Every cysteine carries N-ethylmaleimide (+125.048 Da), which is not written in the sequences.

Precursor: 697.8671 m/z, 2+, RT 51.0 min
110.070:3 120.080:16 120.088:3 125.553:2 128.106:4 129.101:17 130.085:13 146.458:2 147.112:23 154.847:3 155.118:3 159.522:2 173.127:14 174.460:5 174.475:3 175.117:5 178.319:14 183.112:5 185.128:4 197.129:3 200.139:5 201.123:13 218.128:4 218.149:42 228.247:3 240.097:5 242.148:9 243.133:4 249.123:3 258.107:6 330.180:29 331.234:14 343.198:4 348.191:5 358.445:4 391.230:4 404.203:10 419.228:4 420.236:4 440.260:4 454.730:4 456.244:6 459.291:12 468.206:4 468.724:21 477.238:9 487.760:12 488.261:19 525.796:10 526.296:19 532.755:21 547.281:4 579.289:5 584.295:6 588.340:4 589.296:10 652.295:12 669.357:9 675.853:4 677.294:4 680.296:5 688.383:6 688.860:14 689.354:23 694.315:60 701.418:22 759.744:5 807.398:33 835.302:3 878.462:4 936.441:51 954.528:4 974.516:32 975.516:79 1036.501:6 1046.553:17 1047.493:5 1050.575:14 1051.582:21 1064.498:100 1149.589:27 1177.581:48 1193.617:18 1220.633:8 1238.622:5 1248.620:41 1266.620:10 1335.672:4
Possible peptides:
#1 RSSTFDLEQIAK: 99%
PTMs: none; Molecular formula: C60H99N17O21; Monoisotopic mass: 1393.7201 Da; Precursor mass error: -0.4 ppm; Share of listed intensity explained: 60%; Cleavages seen: 8 of 11; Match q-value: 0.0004; Residues whose order the peaks leave open: S2-F5
Ions assigned: imm. F 120.080, y1-H2O 129.101, y1-NH3 130.085, y1 147.112, internal-IA 185.128, y2-H2O 200.139, y2-NH3 201.123, y2 218.149, internal-EQ-H2O 240.097, internal-QI 242.148, internal-LE 243.133, internal-TF 249.123, internal-EQ 258.107, y3 331.234, b7(2+) 404.203, y4 459.291, b8(2+) 468.724, b9(2+) 532.755, b5 579.289, y5 588.340, b10(2+) 589.296, b6-NH3 677.294, prec-H2O(2+) 688.860, prec-NH3(2+) 689.354, b6 694.315, y6 701.418, b7 807.398, b8 936.441, a9 1036.501, y9-H2O 1046.553, b9 1064.498, a10 1149.589, b10 1177.581, a11 1220.633, y11 1238.622, b11 1248.620

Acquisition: The study covers Yarrowia lipolytica and Rhodotorula toruloides. Conditions of this sample: strain: IFO0880; material: cells; method: label-free data-dependent acquisition, Orbitrap Fusion Lumos. The peptides come from proteins digested with trypsin. Precursors were fragmented using HCD.